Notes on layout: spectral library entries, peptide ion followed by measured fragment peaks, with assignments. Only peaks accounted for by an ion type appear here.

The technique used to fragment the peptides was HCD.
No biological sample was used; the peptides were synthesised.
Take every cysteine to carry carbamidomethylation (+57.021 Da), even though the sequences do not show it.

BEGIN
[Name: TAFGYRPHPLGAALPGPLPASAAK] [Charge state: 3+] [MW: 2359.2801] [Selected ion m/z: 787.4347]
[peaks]
(145.097; 1) y3 2+
(173.093; 2) b2
(365.218; 1) int LPGP
(377.727; 2) y8 2+
(410.240; 2) int PLGAA
(454.764; 34) y10 2+
(465.733; 2) b8 2+
(511.307; 5) y11 2+
(523.324; 3) int PLGAAL
(544.310; 6) y6
(570.802; 8) b10 2+
(599.313; 5) b11 2+
(634.831; 17) b12 2+
(670.350; 81) b13 2+
(696.347; 2) b6
(715.923; 5) y16 2+
(726.892; 100) b14 2+
(730.068; 1) y22 3+
(754.446; 6) y8
(775.416; 3) b15 2+
(781.436; 2) parent-H2O 3+
(803.929; 5) b16 2+
(811.469; 7) y9
(890.511; 1) y10-H2O
(908.521; 86) y10
(930.458; 10) b8
(1021.078; 1) y21 2+
(1021.598; 6) y11
(1092.638; 2) y12
(1094.610; 2) y22 2+
(1220.702; 3) y14
(1339.696; 2) b13
(1452.778; 8) b14
END
Estimated probability: 99%